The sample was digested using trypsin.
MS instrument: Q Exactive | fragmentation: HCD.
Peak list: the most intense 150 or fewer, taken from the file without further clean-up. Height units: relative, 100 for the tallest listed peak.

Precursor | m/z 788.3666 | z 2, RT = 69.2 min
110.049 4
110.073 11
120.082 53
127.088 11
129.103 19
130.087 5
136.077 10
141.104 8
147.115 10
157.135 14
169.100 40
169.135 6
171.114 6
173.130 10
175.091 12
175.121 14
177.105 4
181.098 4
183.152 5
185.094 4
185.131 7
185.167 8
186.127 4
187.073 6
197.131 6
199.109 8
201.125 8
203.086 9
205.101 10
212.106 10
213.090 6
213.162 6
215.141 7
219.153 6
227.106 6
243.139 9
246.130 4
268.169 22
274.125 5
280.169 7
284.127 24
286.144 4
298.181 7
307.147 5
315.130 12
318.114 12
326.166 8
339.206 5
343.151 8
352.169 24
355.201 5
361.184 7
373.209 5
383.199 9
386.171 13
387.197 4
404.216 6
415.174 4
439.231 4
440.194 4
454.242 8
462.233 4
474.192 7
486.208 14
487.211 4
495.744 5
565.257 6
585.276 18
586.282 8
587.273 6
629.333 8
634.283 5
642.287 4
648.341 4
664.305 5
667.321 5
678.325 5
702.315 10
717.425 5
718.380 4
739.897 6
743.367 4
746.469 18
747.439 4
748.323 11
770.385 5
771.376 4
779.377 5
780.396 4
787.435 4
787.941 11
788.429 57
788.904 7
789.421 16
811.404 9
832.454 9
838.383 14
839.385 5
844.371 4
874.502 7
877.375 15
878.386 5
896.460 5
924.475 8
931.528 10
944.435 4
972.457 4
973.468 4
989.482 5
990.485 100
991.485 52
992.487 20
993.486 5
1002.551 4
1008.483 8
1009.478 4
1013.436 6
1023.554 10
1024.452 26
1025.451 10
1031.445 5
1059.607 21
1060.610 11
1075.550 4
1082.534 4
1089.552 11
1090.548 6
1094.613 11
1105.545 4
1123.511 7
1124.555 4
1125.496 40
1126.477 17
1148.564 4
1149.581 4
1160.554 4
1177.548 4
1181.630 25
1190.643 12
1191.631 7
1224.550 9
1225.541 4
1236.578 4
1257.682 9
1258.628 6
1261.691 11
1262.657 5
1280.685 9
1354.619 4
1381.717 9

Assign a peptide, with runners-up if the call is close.
FGFVTFENSADADR [0.99]

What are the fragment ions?
120.082	F immonium
1125.496	y10
1024.452	y9
352.169	b3
877.375	y8
175.121	y1
748.323	y7
1025.451	y9 isotope
205.101	b2
1224.550	y11
361.184	y3
634.283	y6
878.386	y8 isotope
1354.619	y12-NH3
177.105	a2